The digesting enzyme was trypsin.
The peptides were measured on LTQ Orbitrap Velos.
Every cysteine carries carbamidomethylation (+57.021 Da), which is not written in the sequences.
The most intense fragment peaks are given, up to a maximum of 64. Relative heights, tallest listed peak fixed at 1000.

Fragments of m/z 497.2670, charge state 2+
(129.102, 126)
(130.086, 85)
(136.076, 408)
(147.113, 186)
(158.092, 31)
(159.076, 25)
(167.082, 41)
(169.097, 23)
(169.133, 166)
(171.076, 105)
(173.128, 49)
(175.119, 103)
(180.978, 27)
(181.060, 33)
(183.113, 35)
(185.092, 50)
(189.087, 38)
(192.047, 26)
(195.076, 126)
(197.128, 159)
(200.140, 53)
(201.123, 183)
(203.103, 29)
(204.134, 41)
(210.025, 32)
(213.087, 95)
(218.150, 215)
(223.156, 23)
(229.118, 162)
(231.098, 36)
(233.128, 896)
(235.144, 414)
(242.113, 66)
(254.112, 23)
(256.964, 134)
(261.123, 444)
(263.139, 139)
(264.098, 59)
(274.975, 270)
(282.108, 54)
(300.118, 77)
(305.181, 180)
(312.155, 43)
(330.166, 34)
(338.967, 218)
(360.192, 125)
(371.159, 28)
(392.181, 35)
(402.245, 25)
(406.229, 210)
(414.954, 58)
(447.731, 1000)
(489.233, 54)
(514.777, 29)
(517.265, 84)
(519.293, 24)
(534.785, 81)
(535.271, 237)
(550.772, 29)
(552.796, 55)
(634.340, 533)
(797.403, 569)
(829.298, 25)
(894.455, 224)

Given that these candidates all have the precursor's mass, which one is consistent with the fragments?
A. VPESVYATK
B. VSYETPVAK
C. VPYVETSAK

Option C: VPYVETSAK.

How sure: firm, 99%
Peak assignments:
* 447.731 = y8++
* 233.128 = int(PY-CO)
* 797.403 = y7+
* 634.340 = y6+
* 261.123 = int(PY)
* 235.144 = int(YV-CO)
* 136.076 = imm(Y)
* 535.271 = y5+
* 894.455 = y8+
* 218.150 = y2+
* 406.229 = y4+
* 147.113 = y1+
* 201.123 = y2-NH3+
* 305.181 = y3+
* 169.133 = a2+
* 229.118 = int(VE)
* 197.128 = b2+
* 263.139 = int(YV)
* 129.102 = y1-H2O+
* 360.192 = b3+
* 171.076 = int(TS-H2O)
* 213.087 = int(ET-H2O)
* 130.086 = y1-NH3+
* 517.265 = y5-H2O+
* 489.233 = int(PYVE)
* 200.140 = y2-H2O+
* 312.155 = int(VET-H2O)
* 189.087 = int(TS)
* 231.098 = int(ET)
* 392.181 = int(YVE)
* 330.166 = int(VET)
* 203.103 = int(ET-CO)
* 159.076 = int(SA)